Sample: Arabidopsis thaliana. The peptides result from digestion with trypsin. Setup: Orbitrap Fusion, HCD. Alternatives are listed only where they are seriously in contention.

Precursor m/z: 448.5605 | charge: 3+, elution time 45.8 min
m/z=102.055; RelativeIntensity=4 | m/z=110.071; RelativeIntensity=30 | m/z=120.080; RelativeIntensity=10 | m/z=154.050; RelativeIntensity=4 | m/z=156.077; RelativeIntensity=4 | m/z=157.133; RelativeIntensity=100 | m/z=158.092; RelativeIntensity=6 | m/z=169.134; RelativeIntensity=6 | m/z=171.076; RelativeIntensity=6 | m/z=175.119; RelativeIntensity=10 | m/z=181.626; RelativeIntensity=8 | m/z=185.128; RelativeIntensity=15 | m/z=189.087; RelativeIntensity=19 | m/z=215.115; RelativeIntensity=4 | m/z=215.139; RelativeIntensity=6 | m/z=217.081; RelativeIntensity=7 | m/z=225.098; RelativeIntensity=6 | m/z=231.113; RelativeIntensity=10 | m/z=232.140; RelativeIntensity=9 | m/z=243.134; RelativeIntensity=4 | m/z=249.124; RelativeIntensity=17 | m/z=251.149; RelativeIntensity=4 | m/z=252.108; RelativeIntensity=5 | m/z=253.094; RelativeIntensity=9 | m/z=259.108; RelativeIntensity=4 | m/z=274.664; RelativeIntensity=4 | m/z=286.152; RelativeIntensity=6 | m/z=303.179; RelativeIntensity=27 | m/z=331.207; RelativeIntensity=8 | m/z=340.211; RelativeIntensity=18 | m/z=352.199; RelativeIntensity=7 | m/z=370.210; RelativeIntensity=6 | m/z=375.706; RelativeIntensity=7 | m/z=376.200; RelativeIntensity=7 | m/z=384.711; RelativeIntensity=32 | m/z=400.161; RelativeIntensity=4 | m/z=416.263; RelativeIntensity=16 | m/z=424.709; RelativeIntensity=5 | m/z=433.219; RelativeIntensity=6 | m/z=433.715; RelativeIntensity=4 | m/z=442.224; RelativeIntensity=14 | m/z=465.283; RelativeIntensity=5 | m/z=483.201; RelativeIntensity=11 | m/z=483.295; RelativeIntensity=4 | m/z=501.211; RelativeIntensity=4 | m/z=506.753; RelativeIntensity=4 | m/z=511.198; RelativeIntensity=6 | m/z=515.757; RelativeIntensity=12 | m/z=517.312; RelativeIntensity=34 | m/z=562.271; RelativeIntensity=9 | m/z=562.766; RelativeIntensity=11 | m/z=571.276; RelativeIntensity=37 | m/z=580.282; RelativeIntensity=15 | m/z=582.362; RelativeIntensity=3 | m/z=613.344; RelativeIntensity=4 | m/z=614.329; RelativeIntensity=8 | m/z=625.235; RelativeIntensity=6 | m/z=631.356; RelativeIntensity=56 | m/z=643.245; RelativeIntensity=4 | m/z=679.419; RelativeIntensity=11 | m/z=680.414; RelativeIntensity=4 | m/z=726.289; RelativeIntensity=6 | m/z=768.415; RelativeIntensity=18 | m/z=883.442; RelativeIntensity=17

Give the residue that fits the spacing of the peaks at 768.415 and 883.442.
The spacing of 115.027 matches aspartate (D), whose residue mass is 115.027.

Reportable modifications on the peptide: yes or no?
Nope.

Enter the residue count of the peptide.
The peptide has 12 residues.

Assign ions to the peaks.
y1 +R = 175.119 | y2 +G = 232.140 | y3 +A = 303.179 | y4 +I = 416.263 | y5 +T = 517.312 | y6 +N = 631.356 | y7 +H = 768.415 | y7^2 = 384.711 | y8 +D = 883.442 | y8^2 = 442.224 | y9^2 +F = 515.757 | y10^2 +E = 580.282 | b2 +AI = 185.128 | y1-17 = 158.092 | y2-17 = 215.115 | y3-17 = 286.152 | y6-18 = 613.344 | y6-17 = 614.329 | y7-18^2 = 375.706 | y7-17^2 = 376.200 | y8-18^2 = 433.219 | y8-17^2 = 433.715 | y9-18^2 = 506.753 | y10-18^2 = 571.276 | a2 = 157.133 | int. TI = 215.139 | int. DH-28 = 225.098 | int. IE = 243.134 | int. HN = 252.108 | int. DH = 253.094 | int. FDH = 400.161 | E immonium = 102.055 | H immonium = 110.071 | F immonium = 120.080

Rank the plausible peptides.
AIEFDHNTIAGR
Match confidence: secure

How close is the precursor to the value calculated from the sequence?
Since the calculated m/z is 448.5616, the error works out to -2.4 ppm.

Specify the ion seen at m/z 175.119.
You are looking at y1 at m/z 175.119, which corresponds to the last residue (R), charge 1+.

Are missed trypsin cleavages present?
It has none.